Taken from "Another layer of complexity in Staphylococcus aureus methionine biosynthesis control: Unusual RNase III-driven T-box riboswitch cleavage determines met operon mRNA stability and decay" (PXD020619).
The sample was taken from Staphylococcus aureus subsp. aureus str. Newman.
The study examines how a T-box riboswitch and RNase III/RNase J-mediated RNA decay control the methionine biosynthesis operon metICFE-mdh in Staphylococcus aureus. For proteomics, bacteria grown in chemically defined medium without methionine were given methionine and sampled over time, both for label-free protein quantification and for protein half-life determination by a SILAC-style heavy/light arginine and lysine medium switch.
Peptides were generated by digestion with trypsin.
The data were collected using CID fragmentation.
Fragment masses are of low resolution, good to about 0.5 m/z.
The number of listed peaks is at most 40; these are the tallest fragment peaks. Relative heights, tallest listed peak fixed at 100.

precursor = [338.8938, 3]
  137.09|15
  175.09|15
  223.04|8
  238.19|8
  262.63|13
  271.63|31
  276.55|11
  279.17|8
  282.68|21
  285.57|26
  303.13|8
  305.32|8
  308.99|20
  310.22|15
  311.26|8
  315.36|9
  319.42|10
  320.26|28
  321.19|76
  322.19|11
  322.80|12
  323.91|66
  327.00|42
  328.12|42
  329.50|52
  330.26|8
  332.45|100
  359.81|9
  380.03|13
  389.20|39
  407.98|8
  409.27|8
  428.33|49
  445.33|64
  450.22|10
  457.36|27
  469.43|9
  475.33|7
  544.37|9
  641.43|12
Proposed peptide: TK[Label:13C(6)15N(2)]K[Label:13C(6)15N(2)]PVIFR[Label:13C(6)15N(4)], 99%
Mods: a heavy SILAC label on K2, a heavy SILAC label on K3 and a heavy SILAC label on R8
Calculated monoisotopic mass: 1013.6596 Da
Intensity explained: 37%
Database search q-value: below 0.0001
Source protein: Isoleucine--tRNA ligase (ileS, A6QG93)
Organism: Staphylococcus aureus
Neutral mass: 1013.660 Da
Residues whose order the peaks leave open: F7-R8
Ions assigned:
332.45  y2
321.19  y5²⁺
445.33  y3
389.20  y6²⁺
457.36  y7²⁺
641.43  y5
544.37  y4
238.19  b2
305.32  y7³⁺